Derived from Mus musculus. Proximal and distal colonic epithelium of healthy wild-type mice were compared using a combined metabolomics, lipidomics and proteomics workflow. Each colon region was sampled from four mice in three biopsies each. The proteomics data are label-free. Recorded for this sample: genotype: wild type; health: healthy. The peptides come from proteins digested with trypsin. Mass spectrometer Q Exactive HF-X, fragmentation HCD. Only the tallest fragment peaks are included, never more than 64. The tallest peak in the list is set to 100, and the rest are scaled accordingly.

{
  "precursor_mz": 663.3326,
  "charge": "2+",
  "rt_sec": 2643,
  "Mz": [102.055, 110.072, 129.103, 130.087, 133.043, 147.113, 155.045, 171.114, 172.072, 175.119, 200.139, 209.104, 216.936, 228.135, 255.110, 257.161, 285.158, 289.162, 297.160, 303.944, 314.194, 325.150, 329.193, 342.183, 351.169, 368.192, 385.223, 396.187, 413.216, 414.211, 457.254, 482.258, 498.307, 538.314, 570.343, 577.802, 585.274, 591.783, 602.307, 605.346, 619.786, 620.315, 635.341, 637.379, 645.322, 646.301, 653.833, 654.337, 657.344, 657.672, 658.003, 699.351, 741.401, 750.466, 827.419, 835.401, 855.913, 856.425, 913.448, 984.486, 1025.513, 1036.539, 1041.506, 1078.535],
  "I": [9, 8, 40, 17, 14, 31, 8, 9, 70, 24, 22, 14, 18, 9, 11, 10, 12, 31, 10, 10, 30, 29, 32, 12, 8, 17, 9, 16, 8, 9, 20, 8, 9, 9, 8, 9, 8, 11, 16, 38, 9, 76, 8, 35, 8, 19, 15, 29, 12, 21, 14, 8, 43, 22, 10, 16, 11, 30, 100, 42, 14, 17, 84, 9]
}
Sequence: GGGLGQGVQGDAGPR (85%); or another sequence or form (15%)
Mods: none; Elemental formula: C53H88N20O20; Theoretical neutral mass: 1324.6484 Da; Mass error: +1.7 ppm; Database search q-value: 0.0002; Species: Mus musculus; Neutral mass: 1324.651 Da
What each peak is:
| m/z | ion |
|---|---|
| 172.072 | b(3) |
| 175.119 | y(1) |
| 228.135 | internal GGL |
| 257.161 | a(4) |
| 285.158 | b(4) |
| 329.193 | y(3) |
| 413.216 | internal QGVQ |
| 577.802 | y(12)++ |
| 856.425 | y(9) |
| 984.486 | y(10) |
| 1041.506 | y(11) |
Probably mixed in: QGRPVVIC[Carbamidomethyl]DKEDTETIK, charge 3, m/z 663.34; its peaks: y(1) 147.113, b(5) 538.314, b(6) 637.379, b(7) 750.466, y(7) 835.401